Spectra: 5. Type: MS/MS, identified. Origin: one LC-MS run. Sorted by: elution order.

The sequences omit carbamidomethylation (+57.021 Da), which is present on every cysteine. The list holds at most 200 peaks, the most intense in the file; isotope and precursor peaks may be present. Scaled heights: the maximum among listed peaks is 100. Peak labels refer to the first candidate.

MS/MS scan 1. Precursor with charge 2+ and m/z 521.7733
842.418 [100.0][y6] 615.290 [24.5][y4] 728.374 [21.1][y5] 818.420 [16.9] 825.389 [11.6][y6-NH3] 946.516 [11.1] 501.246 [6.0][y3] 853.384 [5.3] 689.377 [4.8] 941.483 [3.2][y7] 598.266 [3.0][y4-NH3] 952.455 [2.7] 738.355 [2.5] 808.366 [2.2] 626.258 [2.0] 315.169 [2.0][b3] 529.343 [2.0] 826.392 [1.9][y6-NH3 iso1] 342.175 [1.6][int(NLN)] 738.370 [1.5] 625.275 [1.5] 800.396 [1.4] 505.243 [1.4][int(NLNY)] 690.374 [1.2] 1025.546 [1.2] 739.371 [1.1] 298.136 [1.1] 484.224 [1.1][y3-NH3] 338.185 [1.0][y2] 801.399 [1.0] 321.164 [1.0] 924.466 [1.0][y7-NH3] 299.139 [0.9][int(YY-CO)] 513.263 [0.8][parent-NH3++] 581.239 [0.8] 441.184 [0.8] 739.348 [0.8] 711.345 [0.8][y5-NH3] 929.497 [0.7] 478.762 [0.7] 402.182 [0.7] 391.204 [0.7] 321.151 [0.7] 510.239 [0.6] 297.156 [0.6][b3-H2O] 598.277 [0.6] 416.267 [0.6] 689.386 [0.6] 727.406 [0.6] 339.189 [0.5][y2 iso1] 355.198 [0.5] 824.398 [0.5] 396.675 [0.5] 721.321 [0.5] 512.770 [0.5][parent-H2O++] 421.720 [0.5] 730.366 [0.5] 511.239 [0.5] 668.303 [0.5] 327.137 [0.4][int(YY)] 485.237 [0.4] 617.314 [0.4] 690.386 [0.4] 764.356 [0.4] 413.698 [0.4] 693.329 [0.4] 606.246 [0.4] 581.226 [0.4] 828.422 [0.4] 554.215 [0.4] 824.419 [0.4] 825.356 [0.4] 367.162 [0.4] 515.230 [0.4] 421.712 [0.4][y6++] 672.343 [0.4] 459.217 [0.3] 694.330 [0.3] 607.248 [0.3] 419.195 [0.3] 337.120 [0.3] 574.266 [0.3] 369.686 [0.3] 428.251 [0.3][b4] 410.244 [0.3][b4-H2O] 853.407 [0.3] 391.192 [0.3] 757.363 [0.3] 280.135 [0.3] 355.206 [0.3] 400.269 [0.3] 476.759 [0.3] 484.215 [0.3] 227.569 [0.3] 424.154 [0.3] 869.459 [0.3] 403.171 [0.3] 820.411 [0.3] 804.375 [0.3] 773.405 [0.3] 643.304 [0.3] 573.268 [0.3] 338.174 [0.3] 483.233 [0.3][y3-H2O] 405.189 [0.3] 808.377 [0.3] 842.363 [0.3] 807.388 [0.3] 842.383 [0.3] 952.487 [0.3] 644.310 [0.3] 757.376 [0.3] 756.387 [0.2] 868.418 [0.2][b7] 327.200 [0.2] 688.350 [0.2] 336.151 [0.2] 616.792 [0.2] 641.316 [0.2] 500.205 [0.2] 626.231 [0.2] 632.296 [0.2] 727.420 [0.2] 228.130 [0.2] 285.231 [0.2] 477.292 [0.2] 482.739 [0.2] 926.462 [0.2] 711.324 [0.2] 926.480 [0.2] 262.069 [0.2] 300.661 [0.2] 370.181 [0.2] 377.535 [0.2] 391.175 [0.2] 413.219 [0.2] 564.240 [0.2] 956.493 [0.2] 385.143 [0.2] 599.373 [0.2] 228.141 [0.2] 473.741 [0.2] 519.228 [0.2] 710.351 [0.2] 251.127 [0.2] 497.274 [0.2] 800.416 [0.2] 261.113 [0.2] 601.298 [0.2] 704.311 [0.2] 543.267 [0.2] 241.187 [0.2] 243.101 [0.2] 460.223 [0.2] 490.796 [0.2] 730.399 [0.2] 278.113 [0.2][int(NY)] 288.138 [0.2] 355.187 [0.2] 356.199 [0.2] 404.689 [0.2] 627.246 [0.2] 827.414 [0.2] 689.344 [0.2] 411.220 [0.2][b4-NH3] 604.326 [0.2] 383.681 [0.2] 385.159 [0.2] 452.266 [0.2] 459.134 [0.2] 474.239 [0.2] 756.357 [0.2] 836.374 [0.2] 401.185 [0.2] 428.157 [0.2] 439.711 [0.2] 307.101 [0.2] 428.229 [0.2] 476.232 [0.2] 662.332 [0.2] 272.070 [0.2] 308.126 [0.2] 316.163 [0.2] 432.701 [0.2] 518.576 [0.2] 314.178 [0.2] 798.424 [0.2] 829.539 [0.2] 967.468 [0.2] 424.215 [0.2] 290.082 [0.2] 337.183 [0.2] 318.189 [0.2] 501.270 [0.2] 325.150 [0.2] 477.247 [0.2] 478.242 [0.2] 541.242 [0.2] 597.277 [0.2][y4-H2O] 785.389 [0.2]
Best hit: TVNLNYYR - 99%
Mods: none; Precursor mass error: +7.4 ppm; Stretches of unproven order: none

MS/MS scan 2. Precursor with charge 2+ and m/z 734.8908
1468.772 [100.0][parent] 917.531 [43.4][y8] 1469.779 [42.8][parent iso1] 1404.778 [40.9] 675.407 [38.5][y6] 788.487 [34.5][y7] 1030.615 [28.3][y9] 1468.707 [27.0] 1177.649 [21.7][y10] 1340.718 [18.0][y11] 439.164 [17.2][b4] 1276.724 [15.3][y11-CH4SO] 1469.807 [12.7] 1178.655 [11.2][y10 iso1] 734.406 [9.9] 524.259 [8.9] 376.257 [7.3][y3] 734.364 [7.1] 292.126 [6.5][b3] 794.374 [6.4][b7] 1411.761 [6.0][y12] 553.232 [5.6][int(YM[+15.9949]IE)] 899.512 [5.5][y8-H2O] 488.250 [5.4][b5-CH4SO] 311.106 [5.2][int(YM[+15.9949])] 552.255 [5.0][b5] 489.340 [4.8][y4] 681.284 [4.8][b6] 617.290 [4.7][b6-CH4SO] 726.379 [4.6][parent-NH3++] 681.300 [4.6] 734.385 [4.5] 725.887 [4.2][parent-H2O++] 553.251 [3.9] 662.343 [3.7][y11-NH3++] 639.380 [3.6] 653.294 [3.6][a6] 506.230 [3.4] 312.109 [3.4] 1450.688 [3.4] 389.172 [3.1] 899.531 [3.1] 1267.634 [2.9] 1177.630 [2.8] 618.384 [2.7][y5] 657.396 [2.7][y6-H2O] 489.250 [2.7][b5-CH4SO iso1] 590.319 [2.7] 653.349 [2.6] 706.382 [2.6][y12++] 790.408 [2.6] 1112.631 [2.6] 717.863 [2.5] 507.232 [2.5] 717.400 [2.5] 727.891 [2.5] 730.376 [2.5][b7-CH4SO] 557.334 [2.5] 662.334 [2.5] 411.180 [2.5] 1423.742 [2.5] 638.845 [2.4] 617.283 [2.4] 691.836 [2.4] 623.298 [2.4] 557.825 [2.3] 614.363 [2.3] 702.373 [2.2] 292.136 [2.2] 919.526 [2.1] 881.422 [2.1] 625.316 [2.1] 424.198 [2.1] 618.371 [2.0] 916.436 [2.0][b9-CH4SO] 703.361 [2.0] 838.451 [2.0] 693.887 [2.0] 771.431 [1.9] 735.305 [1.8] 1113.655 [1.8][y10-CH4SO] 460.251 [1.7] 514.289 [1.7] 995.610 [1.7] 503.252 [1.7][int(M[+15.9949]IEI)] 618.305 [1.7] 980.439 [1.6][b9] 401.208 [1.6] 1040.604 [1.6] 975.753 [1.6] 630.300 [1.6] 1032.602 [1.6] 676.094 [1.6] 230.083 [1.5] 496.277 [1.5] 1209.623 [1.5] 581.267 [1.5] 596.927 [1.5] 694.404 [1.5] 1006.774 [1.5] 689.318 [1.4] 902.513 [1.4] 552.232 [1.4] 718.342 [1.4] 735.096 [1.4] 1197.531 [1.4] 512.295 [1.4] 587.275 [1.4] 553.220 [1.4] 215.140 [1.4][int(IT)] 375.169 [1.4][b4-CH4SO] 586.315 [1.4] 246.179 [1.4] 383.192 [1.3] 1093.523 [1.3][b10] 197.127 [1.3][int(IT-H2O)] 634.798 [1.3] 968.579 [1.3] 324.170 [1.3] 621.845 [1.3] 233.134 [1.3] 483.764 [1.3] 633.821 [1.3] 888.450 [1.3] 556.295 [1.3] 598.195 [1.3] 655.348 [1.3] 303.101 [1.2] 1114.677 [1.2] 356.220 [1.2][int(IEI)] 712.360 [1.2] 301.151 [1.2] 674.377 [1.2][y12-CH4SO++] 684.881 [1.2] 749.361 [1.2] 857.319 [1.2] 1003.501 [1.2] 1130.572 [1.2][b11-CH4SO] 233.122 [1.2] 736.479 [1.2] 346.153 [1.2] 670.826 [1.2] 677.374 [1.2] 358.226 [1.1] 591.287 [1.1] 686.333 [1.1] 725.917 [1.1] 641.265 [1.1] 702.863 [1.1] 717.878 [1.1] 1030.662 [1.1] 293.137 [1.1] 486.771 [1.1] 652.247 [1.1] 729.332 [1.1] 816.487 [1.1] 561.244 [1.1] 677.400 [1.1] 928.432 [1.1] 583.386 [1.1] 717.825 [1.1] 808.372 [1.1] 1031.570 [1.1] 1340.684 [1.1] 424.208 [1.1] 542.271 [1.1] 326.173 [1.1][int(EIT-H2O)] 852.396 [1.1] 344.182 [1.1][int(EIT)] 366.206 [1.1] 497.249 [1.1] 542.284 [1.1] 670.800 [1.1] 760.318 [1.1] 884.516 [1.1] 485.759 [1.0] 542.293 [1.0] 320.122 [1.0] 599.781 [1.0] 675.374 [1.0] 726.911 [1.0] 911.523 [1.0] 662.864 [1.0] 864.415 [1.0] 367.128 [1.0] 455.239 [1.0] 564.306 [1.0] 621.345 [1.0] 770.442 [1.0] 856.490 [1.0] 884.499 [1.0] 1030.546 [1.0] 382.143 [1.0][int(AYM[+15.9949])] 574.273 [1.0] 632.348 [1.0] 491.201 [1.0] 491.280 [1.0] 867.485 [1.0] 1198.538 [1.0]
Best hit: GAYM[+15.9949]IEIGEITKK - 99%
Mods: oxidation on M4; Precursor mass error: +1.9 ppm; Stretches of unproven order: T11-K13

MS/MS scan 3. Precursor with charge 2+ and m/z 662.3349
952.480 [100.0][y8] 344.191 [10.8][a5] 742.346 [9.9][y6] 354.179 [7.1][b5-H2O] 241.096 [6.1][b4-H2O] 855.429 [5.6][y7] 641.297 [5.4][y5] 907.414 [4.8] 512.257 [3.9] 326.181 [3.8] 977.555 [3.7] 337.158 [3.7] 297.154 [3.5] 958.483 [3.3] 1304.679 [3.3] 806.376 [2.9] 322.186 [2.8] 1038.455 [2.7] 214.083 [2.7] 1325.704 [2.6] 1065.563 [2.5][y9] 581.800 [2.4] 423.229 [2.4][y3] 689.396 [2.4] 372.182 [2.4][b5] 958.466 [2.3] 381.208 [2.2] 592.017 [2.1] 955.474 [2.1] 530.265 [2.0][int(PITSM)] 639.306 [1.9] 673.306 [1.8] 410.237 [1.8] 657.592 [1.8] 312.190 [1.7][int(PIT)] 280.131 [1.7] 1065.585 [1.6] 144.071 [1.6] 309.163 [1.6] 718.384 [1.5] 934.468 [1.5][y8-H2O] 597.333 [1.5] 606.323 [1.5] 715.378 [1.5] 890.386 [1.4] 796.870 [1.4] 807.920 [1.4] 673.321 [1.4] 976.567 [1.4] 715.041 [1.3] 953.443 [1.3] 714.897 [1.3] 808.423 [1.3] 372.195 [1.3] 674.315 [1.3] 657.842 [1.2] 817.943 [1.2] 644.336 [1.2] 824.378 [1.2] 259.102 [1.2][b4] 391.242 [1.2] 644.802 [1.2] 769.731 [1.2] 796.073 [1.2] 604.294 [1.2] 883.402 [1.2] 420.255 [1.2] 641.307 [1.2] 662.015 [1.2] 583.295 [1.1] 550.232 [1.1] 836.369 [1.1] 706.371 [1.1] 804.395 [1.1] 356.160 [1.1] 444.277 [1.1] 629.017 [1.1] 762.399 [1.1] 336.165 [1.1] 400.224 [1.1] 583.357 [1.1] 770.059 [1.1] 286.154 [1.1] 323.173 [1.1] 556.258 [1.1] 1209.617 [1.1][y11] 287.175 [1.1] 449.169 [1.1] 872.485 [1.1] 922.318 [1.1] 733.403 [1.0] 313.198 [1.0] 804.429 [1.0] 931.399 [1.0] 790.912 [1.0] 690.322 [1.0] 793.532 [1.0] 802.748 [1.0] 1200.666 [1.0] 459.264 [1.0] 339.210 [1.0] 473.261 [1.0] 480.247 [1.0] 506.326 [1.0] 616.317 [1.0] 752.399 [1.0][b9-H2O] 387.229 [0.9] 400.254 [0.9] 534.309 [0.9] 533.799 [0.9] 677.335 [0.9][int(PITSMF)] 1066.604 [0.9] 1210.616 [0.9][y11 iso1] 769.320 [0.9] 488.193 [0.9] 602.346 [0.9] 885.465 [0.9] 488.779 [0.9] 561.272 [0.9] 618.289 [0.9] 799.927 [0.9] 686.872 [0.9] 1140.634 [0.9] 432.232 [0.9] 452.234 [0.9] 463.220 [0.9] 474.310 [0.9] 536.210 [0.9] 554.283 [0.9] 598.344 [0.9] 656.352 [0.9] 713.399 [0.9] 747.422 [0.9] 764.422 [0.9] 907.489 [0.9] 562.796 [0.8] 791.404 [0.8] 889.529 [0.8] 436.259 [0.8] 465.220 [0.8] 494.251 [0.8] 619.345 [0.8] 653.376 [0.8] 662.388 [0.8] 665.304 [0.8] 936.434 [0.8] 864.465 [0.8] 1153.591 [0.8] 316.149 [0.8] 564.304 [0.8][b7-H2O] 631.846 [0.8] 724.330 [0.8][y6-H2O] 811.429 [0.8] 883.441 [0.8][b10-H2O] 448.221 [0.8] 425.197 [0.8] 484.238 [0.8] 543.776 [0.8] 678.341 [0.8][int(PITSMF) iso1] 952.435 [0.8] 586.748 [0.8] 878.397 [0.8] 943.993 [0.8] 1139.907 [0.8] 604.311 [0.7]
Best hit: GGGSIPITSMFEK - 99%
Mods: none; Precursor mass error: +0.9 ppm; Stretches of unproven order: G3-S4, S9-M10, F11-K13

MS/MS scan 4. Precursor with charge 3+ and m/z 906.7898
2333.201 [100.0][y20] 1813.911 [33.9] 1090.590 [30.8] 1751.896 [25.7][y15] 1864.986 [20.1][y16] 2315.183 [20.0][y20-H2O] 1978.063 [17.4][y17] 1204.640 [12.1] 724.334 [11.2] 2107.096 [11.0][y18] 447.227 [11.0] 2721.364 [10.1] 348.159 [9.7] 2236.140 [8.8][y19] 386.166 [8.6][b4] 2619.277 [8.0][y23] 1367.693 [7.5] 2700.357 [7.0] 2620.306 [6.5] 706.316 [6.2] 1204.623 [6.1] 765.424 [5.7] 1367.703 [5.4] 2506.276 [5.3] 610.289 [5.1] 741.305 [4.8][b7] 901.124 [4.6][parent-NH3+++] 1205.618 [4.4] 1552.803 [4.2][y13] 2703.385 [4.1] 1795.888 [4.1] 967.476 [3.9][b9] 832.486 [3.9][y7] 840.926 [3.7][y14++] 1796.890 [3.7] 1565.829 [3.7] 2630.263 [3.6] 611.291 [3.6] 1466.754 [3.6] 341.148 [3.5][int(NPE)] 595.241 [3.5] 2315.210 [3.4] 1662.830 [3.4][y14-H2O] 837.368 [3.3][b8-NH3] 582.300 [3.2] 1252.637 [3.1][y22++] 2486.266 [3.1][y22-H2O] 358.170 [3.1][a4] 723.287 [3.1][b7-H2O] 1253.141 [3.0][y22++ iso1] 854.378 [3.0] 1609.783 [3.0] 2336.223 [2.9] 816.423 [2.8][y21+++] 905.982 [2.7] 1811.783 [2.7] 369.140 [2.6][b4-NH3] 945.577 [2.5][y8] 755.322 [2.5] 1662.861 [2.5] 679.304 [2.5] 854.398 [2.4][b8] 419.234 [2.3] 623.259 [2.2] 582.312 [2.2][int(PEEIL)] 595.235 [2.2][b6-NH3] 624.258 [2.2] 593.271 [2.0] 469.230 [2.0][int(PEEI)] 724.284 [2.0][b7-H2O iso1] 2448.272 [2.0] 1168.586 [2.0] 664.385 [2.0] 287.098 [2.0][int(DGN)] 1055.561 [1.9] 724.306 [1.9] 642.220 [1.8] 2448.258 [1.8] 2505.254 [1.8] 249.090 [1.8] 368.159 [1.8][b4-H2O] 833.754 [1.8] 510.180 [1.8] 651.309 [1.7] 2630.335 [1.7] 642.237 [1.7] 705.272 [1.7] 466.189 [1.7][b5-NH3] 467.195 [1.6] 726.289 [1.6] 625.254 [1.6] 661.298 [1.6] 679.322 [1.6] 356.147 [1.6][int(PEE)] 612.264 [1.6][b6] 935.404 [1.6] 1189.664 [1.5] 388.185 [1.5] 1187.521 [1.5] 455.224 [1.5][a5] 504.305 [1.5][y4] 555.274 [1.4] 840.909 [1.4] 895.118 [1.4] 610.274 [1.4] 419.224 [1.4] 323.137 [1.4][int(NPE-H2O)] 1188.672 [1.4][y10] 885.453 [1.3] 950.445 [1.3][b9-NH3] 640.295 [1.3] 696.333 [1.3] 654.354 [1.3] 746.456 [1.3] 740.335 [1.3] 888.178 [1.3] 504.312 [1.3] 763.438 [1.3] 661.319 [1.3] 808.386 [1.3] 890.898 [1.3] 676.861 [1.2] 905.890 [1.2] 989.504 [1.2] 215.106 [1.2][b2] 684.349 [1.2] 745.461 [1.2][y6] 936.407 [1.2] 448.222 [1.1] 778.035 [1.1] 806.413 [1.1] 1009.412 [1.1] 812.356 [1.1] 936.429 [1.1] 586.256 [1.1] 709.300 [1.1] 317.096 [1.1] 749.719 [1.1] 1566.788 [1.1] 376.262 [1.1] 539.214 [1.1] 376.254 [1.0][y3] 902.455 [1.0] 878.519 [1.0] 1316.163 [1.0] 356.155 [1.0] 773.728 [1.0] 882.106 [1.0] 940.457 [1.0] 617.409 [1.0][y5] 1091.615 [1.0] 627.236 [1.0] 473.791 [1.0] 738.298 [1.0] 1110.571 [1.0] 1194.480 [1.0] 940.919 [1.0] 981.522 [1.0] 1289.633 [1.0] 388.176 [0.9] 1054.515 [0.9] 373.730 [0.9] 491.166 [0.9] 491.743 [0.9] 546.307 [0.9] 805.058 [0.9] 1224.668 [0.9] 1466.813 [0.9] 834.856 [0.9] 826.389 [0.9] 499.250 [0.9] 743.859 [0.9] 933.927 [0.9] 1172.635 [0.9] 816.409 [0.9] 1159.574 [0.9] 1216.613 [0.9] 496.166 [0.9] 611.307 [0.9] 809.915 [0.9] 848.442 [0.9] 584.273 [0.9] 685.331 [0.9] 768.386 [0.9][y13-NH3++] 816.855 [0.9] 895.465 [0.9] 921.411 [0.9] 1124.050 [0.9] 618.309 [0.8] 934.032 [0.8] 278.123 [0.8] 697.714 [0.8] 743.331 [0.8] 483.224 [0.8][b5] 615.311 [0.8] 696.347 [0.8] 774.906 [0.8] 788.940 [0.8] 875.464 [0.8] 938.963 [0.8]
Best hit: VDGNPEEILAQNSYNELSQLQTKK - 99%
Mods: none; Precursor mass error: -1.2 ppm; Taxon: Chryseobacterium nematophagum; Stretches of unproven order: N12-Y14, N15-E16, T22-K24
Looks chimeric with: TM[+15.9949]VVYNPDITNYIVR, charge 2, m/z 907.46; its peaks: b2 249.090, b3 348.159, b4 447.227, b5 610.289, b6 724.334, y6 765.424, y9 1090.590, y10 1204.640, y11 1367.693, y13 1565.829

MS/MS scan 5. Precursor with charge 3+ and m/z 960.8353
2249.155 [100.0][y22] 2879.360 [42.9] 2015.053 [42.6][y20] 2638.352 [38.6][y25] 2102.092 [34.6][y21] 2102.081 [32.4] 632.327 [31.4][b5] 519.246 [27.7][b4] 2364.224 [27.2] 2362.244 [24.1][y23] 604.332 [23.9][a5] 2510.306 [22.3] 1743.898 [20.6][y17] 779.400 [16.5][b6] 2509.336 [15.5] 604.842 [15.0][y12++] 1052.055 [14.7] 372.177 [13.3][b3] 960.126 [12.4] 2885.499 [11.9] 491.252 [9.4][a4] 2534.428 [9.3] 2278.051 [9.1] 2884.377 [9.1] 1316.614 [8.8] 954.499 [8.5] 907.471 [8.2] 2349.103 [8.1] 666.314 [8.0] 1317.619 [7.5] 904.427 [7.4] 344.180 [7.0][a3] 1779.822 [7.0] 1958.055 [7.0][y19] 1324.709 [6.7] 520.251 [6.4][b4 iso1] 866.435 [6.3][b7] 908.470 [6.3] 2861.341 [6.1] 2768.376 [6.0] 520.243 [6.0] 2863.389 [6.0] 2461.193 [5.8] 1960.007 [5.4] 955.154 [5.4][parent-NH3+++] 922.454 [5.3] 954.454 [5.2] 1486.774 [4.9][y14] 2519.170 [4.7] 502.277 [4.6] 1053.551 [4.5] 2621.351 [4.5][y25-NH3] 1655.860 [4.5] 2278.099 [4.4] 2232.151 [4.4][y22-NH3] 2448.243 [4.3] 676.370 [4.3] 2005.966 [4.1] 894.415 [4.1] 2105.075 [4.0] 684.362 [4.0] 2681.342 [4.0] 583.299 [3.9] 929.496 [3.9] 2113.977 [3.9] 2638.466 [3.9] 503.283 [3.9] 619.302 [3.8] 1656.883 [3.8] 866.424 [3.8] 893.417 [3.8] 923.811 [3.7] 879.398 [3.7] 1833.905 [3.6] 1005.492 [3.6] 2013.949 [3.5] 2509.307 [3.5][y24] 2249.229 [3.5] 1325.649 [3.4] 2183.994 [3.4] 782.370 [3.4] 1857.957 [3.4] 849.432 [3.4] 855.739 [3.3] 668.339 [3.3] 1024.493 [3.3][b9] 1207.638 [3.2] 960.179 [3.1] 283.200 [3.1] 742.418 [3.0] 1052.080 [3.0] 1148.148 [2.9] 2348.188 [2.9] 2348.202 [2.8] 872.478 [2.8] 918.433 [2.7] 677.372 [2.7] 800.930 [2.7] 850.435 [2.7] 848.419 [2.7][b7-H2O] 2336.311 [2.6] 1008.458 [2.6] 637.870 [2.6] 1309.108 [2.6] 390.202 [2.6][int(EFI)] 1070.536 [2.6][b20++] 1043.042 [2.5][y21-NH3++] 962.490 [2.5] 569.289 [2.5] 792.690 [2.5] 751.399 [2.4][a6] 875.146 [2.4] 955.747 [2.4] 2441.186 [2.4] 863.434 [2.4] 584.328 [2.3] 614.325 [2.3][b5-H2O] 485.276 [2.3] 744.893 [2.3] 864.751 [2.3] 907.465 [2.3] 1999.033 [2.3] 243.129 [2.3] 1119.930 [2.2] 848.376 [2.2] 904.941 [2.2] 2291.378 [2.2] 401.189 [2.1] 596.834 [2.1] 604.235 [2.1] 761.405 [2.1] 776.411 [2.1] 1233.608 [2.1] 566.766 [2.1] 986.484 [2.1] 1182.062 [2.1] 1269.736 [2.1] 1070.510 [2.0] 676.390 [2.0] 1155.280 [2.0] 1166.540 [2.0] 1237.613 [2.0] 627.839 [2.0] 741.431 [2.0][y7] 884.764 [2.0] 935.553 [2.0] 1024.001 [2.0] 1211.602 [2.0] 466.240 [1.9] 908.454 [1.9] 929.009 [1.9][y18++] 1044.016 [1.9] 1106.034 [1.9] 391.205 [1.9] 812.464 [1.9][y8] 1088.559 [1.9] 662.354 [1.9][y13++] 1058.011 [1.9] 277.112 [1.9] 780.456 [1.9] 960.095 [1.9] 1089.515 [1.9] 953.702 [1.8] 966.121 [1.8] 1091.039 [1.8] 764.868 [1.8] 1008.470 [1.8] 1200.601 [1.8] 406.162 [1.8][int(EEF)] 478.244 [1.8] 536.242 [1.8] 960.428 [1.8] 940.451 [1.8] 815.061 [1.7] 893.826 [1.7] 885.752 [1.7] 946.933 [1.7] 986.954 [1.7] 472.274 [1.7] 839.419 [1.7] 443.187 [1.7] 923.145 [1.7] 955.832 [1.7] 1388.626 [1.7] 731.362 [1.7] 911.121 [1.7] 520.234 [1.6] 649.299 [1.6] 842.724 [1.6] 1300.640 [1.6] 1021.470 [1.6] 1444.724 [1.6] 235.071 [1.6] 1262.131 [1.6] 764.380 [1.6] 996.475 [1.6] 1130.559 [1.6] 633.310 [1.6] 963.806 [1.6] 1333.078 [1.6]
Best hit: LEEFIFSGTISGIYDPNGKAPVNINGK - 90%
Mods: none; Precursor mass error: +4.7 ppm; Stretches of unproven order: L1-E2, S11-I13, P16-K19, P21-K27

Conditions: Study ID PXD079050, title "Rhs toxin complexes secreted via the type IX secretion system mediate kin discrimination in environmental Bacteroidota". Sample origin: Chryseobacterium nematophagum. Experimental condition: material: culture supernatant (secreted proteins); genotype: wild type; time: overnight culture; extract: TCA precipitation. Protein cleavage by trypsin. Instrument = timsTOF HT.